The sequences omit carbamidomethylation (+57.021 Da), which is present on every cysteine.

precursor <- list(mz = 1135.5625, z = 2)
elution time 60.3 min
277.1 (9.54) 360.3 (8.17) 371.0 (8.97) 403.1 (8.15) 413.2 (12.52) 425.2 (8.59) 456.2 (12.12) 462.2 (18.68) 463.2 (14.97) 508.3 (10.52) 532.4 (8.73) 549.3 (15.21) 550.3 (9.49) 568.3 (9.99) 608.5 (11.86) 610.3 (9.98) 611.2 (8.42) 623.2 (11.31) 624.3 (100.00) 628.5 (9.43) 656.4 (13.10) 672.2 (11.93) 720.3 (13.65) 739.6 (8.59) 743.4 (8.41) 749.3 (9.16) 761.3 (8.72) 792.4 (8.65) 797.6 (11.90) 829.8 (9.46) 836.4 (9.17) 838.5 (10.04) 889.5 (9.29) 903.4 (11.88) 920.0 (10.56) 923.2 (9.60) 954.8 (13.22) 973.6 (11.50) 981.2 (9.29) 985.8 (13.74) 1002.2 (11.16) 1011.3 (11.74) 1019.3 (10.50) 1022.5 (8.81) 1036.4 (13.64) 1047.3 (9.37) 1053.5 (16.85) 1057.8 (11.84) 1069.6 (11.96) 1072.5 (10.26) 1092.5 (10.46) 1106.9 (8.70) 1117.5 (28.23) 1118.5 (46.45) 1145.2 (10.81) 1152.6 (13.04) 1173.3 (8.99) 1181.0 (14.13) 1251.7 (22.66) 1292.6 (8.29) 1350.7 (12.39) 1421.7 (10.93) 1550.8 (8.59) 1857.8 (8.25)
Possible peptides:
1. INNACFEAVVVTNTIPQEDK(+8) - probable
Theoretical neutral mass: 2269.1140 Da; Mass error: -1.6 ppm; Bonds covered: 9 of 19; Source protein: Ribose-phosphate pyrophosphokinase 1 (PRPS1, P60891); Location: 261-280; Species: Homo sapiens; Observed mass: 2269.110 Da; Residues whose order the peaks leave open: I1-A4, C5-F6, T12-N13, T14-I15, P16-K20
Fragment matches:
413.2 b4
624.3 y5
720.3 b6
838.5 y7
903.4 b8-NH3
1036.4 y9-NH3
1053.5 y9
1118.5 b10
1152.6 y10
1251.7 y11
1350.7 y12
1421.7 y13
1550.8 y14
1857.8 y16

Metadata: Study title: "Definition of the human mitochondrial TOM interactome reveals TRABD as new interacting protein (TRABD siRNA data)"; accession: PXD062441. Material from Homo sapiens was analysed. Cleavage enzyme: trypsin. Fragmentation by HCD; spectra measured on Orbitrap Ascend. MS2 resolution: low (0.5 m/z tolerance).